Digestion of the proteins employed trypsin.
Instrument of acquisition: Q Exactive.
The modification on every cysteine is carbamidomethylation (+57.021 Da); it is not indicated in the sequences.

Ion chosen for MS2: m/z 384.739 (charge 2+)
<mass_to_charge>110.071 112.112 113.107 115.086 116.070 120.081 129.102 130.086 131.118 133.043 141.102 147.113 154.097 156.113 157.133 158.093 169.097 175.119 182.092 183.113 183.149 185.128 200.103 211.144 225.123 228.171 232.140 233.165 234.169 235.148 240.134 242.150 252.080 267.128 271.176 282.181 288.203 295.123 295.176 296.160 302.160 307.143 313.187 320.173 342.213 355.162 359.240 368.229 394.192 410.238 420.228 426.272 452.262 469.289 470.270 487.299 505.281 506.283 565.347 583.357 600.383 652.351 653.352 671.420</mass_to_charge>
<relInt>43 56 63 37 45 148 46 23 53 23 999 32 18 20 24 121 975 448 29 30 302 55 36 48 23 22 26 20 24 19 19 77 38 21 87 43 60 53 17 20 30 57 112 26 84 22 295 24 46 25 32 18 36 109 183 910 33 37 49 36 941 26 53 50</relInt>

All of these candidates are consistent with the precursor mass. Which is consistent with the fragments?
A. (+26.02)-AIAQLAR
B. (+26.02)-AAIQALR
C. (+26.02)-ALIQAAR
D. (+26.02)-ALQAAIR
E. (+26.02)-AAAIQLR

(B)
Matched b and y ions per candidate: 7 for A, 9 for B, 3 for C, 6 for D and 6 for E.

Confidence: high
Peak labels: y1 = 175.119; y2 = 288.203; y3 = 359.240; y4 = 487.299; y5 = 600.383; y6 = 671.420; b2 = 169.097; b3 = 282.181; b4 = 410.238; y1-NH3 = 158.093; y2-NH3 = 271.176; y3-NH3 = 342.213; y4-H2O = 469.289; y4-NH3 = 470.270; y5-NH3 = 583.357; a2 = 141.102; internal AI-CO = 157.133; internal AI = 185.128; internal QA = 200.103; internal IQ = 242.150; internal AIQ = 313.187; internal IQAL = 426.272